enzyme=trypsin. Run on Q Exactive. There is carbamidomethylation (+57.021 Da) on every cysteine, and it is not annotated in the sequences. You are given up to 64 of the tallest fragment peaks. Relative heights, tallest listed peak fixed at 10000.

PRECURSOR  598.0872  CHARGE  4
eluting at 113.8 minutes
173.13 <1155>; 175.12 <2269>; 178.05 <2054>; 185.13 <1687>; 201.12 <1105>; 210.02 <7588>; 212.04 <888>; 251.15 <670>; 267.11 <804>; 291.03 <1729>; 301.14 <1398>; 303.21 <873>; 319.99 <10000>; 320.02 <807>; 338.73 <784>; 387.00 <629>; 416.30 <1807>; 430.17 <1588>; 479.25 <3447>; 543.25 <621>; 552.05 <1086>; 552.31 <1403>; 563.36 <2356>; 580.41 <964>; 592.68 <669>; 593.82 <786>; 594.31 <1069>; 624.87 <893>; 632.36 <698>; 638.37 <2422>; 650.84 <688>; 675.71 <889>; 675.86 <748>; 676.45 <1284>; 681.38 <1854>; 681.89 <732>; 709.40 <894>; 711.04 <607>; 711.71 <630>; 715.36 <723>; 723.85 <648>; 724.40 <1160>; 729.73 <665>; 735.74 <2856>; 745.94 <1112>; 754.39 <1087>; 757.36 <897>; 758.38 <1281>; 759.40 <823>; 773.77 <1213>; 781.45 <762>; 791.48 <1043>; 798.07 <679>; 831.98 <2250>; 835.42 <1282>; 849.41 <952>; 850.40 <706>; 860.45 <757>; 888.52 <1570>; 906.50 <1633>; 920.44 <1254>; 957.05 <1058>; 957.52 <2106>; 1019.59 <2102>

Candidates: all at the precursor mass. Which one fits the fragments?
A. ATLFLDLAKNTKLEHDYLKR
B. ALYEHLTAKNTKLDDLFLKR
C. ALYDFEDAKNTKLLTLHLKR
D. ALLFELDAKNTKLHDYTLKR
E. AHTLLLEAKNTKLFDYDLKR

B, i.e. ALYEHLTAKNTKLDDLFLKR. Matched b and y fragment ions: 3 for A, 21 for B, 6 for C, 5 for D and 3 for E.

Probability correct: 99%
Ion assignments:
175.12  y1
185.13  b2
303.21  y2
338.73  y5++
416.30  y3
430.17  internal YEH
543.25  internal LYEH
552.05  y18++++
552.31  y18++++ isotope
563.36  y4
592.68  y15+++
624.87  y10++
638.37  y16+++
676.45  y5
681.38  y17+++
681.89  y11++
735.74  y18+++
745.94  y12++
781.45  y13++
791.48  y6
831.98  y14++
888.52  y15++
906.50  y7
957.05  y16++
1019.59  y8